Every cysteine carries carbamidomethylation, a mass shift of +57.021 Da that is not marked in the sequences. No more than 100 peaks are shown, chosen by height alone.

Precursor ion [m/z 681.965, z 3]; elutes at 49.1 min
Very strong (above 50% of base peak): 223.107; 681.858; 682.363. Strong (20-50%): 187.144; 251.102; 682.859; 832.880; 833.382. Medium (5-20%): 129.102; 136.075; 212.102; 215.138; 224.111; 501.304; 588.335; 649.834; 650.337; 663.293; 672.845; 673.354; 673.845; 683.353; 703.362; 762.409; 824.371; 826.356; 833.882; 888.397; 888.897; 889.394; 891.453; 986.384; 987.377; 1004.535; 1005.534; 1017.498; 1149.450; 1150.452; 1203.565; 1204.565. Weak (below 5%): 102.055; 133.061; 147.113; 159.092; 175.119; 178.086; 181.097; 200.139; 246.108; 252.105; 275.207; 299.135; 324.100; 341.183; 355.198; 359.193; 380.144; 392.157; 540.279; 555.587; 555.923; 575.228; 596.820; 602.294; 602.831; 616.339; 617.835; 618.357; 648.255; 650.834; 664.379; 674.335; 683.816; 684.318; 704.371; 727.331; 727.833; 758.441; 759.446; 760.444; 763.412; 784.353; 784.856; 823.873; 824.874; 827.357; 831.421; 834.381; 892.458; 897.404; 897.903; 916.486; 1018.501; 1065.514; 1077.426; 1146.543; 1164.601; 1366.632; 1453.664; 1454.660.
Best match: SYEPNSYGEWQDSPEKK
Match probability: 90%
Other candidates: n/a
PTMs: none
Calculated mass: 2042.8858 Da
Explained intensity: 46%
Bonds covered: 14 of 16
Observed mass: 2042.873 Da
Fragment assignments:
- y1, 147.113
- y2, 275.207
- y4, 501.304
- y5, 588.335
- y6, 703.362
- y7, 831.421
- y8, 1017.498
- y9, 1146.543
- y10, 1203.565
- y11, 1366.632
- y11^2+, 683.816
- y12, 1453.664
- y12^2+, 727.331
- y13^2+, 784.353
- y14^2+, 832.880
- y14^3+, 555.587
- y15^2+, 897.404
- b2, 251.102
- b3, 380.144
- y1-H2O, 129.102
- y14-H2O^2+, 823.873
- y14-NH3^2+, 824.371
- y15-H2O^2+, 888.397
- a2, 223.107
- internal PN, 212.102
- internal PNS, 299.135
- internal PEK, 355.198
- E immonium, 102.055
- Y immonium, 136.075
- W immonium, 159.092
- a2 M+1, 224.111
- b2 M+1, 252.105
- y14^3+ M+1, 555.923
- y11^2+ M+1, 684.318
- y6 M+1, 704.371
- y12^2+ M+1, 727.833
- y13^2+ M+1, 784.856
- y14-NH3^2+ M+1, 824.874
- y14^2+ M+1, 833.382
- y14^2+ M+2, 833.882
- y14^2+ M+3, 834.381
- y15-H2O^2+ M+1, 888.897
- y15-H2O^2+ M+2, 889.394
- y15^2+ M+1, 897.903
- y8 M+1, 1018.501
- y10 M+1, 1204.565
- y12 M+1, 1454.660

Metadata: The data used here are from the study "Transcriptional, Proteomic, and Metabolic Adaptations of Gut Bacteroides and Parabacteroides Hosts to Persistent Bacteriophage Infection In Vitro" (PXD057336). Proteins were cut into peptides with trypsin. Instrument: Orbitrap Exploris 480 (fragmentation by HCD).